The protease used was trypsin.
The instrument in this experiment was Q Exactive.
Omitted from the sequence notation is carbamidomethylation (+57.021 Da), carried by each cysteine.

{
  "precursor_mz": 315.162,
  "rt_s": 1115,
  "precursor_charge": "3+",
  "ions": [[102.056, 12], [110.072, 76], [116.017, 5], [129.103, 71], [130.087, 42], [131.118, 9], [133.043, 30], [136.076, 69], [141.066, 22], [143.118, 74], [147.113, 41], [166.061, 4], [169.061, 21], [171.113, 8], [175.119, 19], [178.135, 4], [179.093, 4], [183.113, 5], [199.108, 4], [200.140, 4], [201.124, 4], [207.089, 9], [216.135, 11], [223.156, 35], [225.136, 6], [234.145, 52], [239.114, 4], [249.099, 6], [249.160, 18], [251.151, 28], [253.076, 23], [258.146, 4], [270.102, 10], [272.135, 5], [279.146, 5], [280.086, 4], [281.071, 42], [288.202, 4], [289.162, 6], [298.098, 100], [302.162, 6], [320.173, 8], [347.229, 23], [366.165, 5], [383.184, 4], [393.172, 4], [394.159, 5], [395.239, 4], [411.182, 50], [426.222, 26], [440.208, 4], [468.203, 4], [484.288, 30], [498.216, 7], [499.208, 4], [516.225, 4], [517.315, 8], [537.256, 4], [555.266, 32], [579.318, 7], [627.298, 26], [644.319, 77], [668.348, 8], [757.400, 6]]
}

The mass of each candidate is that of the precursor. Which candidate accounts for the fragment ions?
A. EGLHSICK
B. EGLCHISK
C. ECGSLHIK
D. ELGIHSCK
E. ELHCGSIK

Final answer: B, EGLCHISK.

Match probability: 99%
Peak assignments:
644.319 → y5
110.072 → immonium H
129.103 → y1-18
234.145 → y2
411.182 → int. LCH
130.087 → y1-17
147.113 → y1
484.288 → y4
133.043 → immonium C(cam)
627.298 → y5-17
347.229 → y3
169.061 → b2-18
102.056 → a1
216.135 → y2-18
498.216 → int. CHIS
757.400 → y6
468.203 → int. GLCH